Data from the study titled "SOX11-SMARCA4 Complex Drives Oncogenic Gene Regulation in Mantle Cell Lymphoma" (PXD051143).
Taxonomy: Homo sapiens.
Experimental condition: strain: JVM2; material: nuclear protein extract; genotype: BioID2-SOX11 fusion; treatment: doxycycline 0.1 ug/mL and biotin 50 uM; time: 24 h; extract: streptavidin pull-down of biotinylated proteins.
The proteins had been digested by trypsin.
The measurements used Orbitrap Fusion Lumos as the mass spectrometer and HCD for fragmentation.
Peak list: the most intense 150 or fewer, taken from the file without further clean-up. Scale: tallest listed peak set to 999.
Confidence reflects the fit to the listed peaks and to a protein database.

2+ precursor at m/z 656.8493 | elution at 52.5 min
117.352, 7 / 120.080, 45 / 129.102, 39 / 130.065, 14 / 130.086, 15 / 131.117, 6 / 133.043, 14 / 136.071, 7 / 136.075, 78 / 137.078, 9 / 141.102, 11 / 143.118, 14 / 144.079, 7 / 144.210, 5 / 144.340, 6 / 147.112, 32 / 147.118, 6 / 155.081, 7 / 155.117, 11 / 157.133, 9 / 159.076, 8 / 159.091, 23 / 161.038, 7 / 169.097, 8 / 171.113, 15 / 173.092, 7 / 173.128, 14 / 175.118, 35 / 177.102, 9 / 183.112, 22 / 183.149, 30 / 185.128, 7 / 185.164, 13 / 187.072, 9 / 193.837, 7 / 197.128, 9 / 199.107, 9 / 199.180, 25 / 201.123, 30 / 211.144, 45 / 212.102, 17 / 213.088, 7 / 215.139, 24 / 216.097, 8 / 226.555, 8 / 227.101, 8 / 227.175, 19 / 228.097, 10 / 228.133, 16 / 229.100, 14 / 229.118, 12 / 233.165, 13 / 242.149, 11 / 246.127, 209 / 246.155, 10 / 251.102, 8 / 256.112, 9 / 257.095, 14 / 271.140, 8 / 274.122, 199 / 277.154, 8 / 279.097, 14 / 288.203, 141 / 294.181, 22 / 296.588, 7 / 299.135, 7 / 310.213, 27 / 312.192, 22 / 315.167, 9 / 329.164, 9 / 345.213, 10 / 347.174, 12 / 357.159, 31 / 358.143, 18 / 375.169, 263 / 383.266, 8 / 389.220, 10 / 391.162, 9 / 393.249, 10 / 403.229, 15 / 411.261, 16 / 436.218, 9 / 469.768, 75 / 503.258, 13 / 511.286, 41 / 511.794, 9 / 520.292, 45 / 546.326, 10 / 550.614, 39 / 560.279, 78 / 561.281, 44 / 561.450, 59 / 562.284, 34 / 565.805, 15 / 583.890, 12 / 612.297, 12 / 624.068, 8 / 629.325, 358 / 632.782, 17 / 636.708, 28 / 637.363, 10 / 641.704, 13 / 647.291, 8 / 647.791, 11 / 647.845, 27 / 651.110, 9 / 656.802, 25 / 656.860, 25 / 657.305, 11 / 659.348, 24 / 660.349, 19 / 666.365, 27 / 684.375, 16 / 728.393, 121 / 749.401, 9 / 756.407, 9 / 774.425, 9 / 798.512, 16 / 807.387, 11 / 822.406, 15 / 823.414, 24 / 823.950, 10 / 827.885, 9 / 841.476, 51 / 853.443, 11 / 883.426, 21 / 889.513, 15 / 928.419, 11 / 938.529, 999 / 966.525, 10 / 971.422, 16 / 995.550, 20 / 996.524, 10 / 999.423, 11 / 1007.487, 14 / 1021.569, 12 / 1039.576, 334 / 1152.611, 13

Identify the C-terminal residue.
Arginine (R)

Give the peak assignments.
175.118	y(1)
288.203	y(2)
403.229	y(3)
629.325	y(5)
315.167	y(5)++
728.393	y(6)
841.476	y(7)
938.529	y(8)
469.768	y(8)++
1039.576	y(9)
520.292	y(9)++
274.122	b(2)
375.169	b(3)
684.375	b(6)
612.297	y(5)-NH3
1021.569	y(9)-H2O
511.286	y(9)-H2O++
256.112	b(2)-H2O
357.159	b(3)-H2O
666.365	b(6)-H2O
1007.487	b(9)-H2O
133.043	a(1)
246.127	a(2)
347.174	a(3)
647.845	precursor-H2O++
171.113	int(TP-CO)
183.149	int(PL-CO)
197.128	int(VP)
199.107	int(TP)
201.123	int(DL-CO)
211.144	int(PL)
215.139	int(LT)
227.101	int(PE)
229.118	int(DL)
294.181	int(LTP-H2O)
310.213	int(PLV)
312.192	int(LTP)
411.261	int(TPLV)

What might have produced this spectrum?
C[+57.0215]LTPLVPEDLR
Confidence: secure

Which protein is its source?
Double-strand-break repair protein rad21 homolog (RAD21, O60216), residues 392 to 402.

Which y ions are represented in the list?
y1, y2, y3, y5, y6, y7, y8 and y9.

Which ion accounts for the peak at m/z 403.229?
m/z 403.229 corresponds to y(3), i.e. the last 3 residues (DLR), charge 1+.